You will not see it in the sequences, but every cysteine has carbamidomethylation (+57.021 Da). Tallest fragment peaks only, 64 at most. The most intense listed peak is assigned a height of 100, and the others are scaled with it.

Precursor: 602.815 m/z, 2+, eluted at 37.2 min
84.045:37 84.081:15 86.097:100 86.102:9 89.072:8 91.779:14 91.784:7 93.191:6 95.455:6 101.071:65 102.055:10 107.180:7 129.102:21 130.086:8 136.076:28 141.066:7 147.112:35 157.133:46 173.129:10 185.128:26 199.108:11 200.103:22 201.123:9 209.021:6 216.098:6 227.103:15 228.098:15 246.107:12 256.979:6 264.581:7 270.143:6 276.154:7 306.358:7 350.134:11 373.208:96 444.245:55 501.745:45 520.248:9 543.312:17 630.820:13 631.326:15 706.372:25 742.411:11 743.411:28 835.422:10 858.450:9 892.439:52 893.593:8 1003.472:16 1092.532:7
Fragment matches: 147.11 y1 +K, 276.15 y2 +E, 373.21 y3 +P, 444.25 y4 +A, 543.31 y5 +V, 706.37 y6 +Y, 835.42 y7 +E, 892.44 y8 +G, 185.13 b2 +LA, 129.10 y1-H2O, 130.09 y1-NH3, 1003.47 y9-NH3, 501.75 y9-H2O(2+), 157.13 a2, 199.11 internal-PE-CO, 200.10 internal-AQ, 227.10 internal-PE, 350.13 internal-GEY, 84.05 imm E-H2O, 84.08 imm K-NH3, 86.10 imm L/I, 101.07 imm Q, 102.06 imm E, 136.08 imm Y
Putative IDs: {"LAQGEYVAPEK": "99%"}
Protein match: Long-chain-fatty-acid--CoA ligase 6 (Acsl6, Q91WC3); Observed mass: 1203.615 Da; Stretches of unproven order: L1-A2

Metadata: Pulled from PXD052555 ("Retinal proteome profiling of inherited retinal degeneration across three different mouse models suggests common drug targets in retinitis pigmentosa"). The biological material was derived from Mus musculus. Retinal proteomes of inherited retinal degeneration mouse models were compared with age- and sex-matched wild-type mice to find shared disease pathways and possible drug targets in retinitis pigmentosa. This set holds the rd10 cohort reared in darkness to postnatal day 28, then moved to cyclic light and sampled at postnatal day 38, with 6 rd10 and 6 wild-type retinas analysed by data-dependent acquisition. Conditions of this sample: material: retina; genotype: Pde6b rd10 homozygous; health: retinitis pigmentosa model; time: postnatal day 38; setting: dark rearing to postnatal day 28, then cyclic light rearing for 9 days; sex: male. Protein digestion was performed with trypsin. The measurements used Q Exactive as the mass spectrometer and HCD for fragmentation.